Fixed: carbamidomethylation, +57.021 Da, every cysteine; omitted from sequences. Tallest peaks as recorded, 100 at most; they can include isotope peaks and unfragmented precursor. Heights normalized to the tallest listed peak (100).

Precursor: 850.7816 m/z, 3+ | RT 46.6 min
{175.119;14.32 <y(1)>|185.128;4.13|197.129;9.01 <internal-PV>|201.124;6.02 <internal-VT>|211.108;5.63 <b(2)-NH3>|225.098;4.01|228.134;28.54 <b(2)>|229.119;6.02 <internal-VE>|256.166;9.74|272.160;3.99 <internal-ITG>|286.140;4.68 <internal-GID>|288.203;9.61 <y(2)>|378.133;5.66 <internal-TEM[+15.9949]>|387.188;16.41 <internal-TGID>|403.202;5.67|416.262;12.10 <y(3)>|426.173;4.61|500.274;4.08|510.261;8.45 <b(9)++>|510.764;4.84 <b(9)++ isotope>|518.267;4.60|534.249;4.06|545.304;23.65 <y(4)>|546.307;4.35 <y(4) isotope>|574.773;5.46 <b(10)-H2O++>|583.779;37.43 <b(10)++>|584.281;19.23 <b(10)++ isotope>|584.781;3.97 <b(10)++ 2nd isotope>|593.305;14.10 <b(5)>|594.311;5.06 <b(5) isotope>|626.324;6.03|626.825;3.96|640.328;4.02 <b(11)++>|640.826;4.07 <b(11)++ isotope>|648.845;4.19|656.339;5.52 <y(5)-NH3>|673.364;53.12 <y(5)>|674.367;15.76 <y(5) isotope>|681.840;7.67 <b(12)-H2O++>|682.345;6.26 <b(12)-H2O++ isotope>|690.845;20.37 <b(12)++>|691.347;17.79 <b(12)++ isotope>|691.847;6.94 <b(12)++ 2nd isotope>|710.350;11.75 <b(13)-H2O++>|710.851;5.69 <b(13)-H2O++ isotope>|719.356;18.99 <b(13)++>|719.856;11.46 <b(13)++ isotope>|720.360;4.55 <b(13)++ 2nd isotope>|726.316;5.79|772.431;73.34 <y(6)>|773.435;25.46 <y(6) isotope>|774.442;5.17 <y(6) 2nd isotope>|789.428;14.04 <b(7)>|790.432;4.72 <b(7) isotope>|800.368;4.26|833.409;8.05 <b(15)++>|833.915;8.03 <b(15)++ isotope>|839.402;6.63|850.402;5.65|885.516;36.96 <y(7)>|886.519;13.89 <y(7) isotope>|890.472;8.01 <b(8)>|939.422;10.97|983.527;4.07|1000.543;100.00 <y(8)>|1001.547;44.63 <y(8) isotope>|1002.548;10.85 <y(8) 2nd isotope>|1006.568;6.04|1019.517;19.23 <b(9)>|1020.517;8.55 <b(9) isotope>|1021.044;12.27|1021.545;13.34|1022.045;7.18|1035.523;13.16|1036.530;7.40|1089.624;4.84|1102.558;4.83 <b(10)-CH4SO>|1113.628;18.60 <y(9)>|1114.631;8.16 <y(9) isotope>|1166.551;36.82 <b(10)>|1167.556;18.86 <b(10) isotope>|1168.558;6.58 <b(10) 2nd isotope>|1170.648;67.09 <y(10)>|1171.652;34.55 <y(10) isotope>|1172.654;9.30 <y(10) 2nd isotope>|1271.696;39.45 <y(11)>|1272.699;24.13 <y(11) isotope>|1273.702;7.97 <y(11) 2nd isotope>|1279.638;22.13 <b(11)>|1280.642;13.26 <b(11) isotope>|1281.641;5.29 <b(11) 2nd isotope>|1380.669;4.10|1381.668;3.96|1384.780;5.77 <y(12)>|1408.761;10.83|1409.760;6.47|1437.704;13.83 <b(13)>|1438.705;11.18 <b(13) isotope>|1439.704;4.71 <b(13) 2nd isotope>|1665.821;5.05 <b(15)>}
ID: VQVEHPVTEM[+15.9949]ITGIDIVQEQIR (99%)
Modifications: oxidation on M10 | Chemical formula: C110H184N30O37S | Precursor mass error: +2.8 ppm | Explained intensity: 87% | Bond coverage: 17 of 21 | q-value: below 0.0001 | From protein: Biotin carboxylase (accC2, Q0K6X4) | Protein positions: 293-314 | Organism: Cupriavidus necator | Measured neutral mass: 2549.323 Da | Stretches of unproven order: V1-Q2, V3-H5, P6-V7

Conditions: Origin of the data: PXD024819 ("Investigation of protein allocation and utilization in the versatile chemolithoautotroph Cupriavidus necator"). Source organism: Cupriavidus necator H16. Cleavage enzyme: trypsin. Recorded with HCD fragmentation (instrument: Q Exactive HF).